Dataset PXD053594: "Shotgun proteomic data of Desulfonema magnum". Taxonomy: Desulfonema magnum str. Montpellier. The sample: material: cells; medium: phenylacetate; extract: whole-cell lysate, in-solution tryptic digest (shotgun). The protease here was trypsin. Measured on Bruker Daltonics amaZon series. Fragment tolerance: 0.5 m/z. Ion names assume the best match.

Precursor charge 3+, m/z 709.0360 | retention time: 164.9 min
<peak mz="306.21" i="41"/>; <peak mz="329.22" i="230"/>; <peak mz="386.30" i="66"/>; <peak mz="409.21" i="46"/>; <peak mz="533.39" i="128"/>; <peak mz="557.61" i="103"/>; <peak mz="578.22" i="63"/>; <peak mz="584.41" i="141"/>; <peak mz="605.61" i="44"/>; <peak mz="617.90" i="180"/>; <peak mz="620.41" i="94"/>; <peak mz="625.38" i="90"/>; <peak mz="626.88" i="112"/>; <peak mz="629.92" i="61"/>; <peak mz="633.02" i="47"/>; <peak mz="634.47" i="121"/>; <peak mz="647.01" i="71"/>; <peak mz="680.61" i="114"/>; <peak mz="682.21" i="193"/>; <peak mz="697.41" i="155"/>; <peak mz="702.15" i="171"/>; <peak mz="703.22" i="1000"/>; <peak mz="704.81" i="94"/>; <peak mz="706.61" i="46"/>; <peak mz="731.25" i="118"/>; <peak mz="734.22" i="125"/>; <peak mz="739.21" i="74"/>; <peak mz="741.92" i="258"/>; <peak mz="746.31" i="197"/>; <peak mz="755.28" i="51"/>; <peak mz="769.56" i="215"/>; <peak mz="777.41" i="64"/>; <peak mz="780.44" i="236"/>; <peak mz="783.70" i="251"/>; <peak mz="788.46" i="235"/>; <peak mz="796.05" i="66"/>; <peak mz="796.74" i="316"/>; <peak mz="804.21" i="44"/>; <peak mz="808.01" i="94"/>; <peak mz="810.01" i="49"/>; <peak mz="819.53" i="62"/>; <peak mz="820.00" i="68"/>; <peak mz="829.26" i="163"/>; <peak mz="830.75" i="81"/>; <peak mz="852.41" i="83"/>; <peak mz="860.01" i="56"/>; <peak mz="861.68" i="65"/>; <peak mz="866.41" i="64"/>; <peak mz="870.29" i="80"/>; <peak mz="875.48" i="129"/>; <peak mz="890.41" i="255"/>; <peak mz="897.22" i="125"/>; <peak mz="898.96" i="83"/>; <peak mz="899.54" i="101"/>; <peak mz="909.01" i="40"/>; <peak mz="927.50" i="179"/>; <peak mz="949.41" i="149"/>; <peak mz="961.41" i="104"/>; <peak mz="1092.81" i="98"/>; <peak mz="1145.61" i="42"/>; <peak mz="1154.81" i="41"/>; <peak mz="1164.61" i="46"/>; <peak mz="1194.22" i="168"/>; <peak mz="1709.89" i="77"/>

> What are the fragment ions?
329.22	y(3)
386.30	y(4)
533.39	y(5)
625.38	b(6)-H2O
634.47	y(6)
702.15	b(14)-H2O 2+
703.22	precursor-H2O 3+
741.92	y(15) 2+
746.31	b(15) 2+
796.74	b(16) 2+
819.53	y(8)
861.68	b(17)-H2O 2+
866.41	y(18)-H2O 2+
870.29	b(17) 2+
875.48	y(18) 2+
890.41	y(9)
898.96	b(18) 2+
927.50	b(19) 2+
949.41	y(19) 2+
961.41	y(10)
1092.81	y(11)
1164.61	b(11)

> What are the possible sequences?
EVFPGLYVAGMAANATFGGPR, probability 0.99

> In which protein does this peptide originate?
Thiamine thiazole synthase (thiG, A0A975GSP4), residues 214 to 234.

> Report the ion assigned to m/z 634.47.
The peak at m/z 634.47 is the ion y(6), which here means the last 6 residues (TFGGPR), charge 1+.

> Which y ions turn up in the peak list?
y3, y4, y5, y6, y8, y9, y10, y11, y15, y18 and y19.

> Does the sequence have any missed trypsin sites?
Zero.